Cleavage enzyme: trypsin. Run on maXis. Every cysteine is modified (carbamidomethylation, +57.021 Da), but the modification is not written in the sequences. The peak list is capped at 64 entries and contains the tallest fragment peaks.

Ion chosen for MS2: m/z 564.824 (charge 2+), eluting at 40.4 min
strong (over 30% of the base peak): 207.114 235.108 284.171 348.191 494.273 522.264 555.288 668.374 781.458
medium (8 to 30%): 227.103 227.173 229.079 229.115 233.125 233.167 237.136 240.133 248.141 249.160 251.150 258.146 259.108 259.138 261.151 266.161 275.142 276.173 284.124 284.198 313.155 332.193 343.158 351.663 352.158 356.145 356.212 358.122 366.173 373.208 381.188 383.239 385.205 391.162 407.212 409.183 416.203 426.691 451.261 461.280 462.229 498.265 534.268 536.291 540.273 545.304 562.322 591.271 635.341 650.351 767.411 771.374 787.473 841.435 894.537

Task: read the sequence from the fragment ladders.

Precursor neutral mass is 1127.633 Da (m/z 564.824, charge state 2+).

Series: y; read from: C-terminus; start: water plus a proton (19.018):
y2 284.171: +265.153 = a mass that would fit H + K
y3 383.239: +99.068 = V
y4 498.265: +115.026 = D
y5 555.288: +57.023 = G
y6 668.374: +113.086 = L/I
y7 781.458: +113.084 = L/I
y8 894.537: +113.079 = L/I
From the end of the y ladder to the whole peptide (MH+): 234.10 = a mass that would fit A + Y, or F + S, or H + P

The b series is read from the N-terminus and starts from a proton (1.007):
b2 235.108: +234.101 = a mass that would fit A + Y, or F + S, or H + P
b3 348.191: +113.083 = L/I
b4 461.280: +113.089 = L/I

Together the steps give [234.101]LLLGDV[265.153], with each open stretch written as its mass. Leu and Ile weigh the same, so both are written L.

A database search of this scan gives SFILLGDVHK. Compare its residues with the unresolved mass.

Gap 234.101 -> SF (234.100)
Gap 265.153 -> HK (265.154)
Peptide mass: 1127.634 Da (calculated).

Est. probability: 0.99
Peaks accounted for: 668.374 (y6) | 284.171 (y2) | 207.114 (a2) | 781.458 (y7) | 235.108 (b2) | 348.191 (b3) | 555.288 (y5) | 383.239 (y3) | 266.161 (y2-H2O) | 237.136 (internal-VH) | 409.183 (internal-GDVH) | 894.537 (y8) | 498.265 (y4) | 227.173 (internal-IL) | 352.158 (internal-DVH) | 461.280 (b4) | 284.198 (internal-LLG) | 385.205 (internal-LGDV)